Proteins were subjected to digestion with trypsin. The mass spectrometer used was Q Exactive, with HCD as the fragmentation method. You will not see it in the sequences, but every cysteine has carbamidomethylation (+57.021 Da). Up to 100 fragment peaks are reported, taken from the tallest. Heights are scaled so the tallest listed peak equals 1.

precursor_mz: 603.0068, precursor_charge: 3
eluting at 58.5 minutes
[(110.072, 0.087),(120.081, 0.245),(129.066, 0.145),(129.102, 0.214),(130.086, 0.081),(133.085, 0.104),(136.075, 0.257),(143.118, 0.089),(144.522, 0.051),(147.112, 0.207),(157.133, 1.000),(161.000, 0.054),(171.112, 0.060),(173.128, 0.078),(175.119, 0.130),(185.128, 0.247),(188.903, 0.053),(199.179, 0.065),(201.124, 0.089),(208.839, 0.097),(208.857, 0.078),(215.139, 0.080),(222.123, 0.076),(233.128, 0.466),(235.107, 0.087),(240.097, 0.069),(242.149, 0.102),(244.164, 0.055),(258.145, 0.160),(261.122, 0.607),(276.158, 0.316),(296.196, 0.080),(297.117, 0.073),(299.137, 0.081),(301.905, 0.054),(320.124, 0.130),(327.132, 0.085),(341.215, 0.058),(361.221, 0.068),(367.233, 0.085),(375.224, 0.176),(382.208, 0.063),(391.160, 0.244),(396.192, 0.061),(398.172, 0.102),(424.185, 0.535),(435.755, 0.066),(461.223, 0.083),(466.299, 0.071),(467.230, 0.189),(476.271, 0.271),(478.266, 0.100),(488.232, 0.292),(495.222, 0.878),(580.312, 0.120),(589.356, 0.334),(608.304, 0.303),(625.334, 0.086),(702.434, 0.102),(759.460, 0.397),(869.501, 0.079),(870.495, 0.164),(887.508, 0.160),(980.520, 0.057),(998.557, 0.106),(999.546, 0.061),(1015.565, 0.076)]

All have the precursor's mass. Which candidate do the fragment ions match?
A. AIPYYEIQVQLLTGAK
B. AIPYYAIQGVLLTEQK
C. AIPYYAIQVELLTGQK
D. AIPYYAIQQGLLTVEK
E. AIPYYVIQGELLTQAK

(D)

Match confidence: 0.99
Peak annotations:
129.102	y1-H2O
130.086	y1-NH3
136.075	imm. Y
147.112	y1
157.133	a2
185.128	b2
258.145	y2-H2O
276.158	y2
375.224	y3
398.172	YYA internal
424.185	PYY internal
435.755	y8-NH3++
476.271	y4
495.222	PYYA internal
580.312	a5
589.356	y5
608.304	b5
702.434	y6
759.460	y7
869.501	y8-H2O
870.495	y8-NH3
887.508	y8
998.557	y9-NH3
1015.565	y9